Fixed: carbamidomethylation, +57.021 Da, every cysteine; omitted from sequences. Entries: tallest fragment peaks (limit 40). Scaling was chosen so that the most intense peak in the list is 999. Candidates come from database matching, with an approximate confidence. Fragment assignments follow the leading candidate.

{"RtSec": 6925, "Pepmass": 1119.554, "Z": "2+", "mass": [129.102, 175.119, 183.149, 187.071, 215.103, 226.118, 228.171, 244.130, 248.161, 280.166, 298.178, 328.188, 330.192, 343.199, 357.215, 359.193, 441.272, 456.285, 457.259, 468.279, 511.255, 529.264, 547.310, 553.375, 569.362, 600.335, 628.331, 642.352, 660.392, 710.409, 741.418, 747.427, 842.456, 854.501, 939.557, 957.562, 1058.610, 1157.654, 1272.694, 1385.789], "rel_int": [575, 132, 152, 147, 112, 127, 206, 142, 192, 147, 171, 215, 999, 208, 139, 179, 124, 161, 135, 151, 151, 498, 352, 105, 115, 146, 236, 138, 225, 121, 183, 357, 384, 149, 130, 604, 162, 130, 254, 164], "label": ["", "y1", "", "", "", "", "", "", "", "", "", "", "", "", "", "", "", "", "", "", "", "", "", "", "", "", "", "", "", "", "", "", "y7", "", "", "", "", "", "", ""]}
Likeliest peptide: SFVENYNLNMAIPWIAAER
ID confidence: 60%
Runners-up: none
Further peaks fit a co-eluting peptide: GEVKDVLLLDVTPLSLGIETK, charge 2, m/z 1120.15; its peaks: b2 187.07, y2 248.16, b5 529.26, y5 547.31, b6 628.33, y6 660.39, b7 741.42, y7 747.43, b8 854.50, y9 957.56, y10 1058.61, y13 1385.79

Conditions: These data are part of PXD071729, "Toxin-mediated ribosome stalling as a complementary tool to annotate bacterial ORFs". The origin of the sample is Mycobacterium tuberculosis H37Rv. Digestion protease: trypsin. For these measurements the instrument was Orbitrap Eclipse.